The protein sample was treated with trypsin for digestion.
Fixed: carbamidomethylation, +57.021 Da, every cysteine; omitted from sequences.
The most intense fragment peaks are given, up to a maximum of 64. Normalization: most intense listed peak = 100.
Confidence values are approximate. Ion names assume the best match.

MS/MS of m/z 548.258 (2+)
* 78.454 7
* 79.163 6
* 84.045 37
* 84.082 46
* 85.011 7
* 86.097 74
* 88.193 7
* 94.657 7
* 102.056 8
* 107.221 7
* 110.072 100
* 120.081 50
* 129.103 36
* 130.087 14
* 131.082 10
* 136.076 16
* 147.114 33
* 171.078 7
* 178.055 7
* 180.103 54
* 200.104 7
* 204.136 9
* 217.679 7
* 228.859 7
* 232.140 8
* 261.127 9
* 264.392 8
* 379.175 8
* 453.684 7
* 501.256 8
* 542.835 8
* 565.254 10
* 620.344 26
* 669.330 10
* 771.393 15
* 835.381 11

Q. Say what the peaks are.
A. 232.140 y2 +GR | 379.175 y3 +M[Oxidation] | 565.254 y4 +W | 835.381 y7 +GNV | 261.127 b2 +LM[Oxidation] | 501.256 y4-CH4SO | 771.393 y7-CH4SO | 86.097 immonium L/I

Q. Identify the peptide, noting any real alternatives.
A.
1. LM[Oxidation]GNVWM[Oxidation]GR (98%)

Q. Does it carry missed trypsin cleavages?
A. Count: 0.

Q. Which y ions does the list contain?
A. y2, y3, y4 and y7.